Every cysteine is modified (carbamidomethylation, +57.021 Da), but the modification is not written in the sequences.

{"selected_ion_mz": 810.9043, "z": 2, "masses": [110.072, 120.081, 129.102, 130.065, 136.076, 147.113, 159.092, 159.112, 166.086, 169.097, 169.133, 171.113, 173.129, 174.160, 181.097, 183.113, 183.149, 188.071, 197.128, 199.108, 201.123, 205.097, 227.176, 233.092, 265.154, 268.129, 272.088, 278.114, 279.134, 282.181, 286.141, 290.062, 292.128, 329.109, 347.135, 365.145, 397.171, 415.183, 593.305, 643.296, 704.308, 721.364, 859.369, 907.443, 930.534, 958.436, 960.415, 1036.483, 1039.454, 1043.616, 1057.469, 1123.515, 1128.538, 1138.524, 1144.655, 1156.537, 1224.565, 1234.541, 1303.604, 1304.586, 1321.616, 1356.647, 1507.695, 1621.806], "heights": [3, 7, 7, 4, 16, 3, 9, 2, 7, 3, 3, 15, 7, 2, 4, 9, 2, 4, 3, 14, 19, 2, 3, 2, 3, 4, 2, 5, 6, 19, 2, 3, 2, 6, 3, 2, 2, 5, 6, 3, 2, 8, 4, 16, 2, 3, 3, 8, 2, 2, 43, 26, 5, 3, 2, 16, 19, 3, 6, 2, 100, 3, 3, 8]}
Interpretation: LSVPTSEWQRGDVF, very high
Chemical formula: C73H109N19O23
Calculated mass: 1619.7944 Da
Mass error: -0.2 ppm
Share of listed intensity explained: 63%
Backbone bonds with an ion: 10 of 13
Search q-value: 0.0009
Cleavage: one end was not made by the enzyme
Matched peaks: 120.081 = imm(F), 159.092 = imm(W), 166.086 = y1, 169.133 = int. VP-CO, 171.113 = int. PT-CO, 173.129 = a2, 181.097 = int. PT-H2O, 183.113 = b2-H2O, 197.128 = int. VP, 199.108 = int. PT, 201.123 = b2, 265.154 = y2, 268.129 = int. PTS-H2O, 282.181 = b3-H2O, 286.141 = int. PTS, 415.183 = int. PTSE, 593.305 = y5, 721.364 = y6, 907.443 = y7, 1036.483 = y8, 1123.515 = y9, 1224.565 = y10, 1303.604 = y11-H2O, 1304.586 = y11-NH3, 1321.616 = y11, 1356.647 = b12

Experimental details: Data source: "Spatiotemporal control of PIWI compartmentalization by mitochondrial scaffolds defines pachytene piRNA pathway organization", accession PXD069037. The sample derives from Mus musculus. Conditions of this sample: material: testis; genotype: wild type; time: adult; extract: immunoprecipitate. Proteins were digested with trypsin. The instrument in this experiment was Q Exactive. Fragment m/z values are singly charged equivalents where a charge could be assigned, and as recorded otherwise.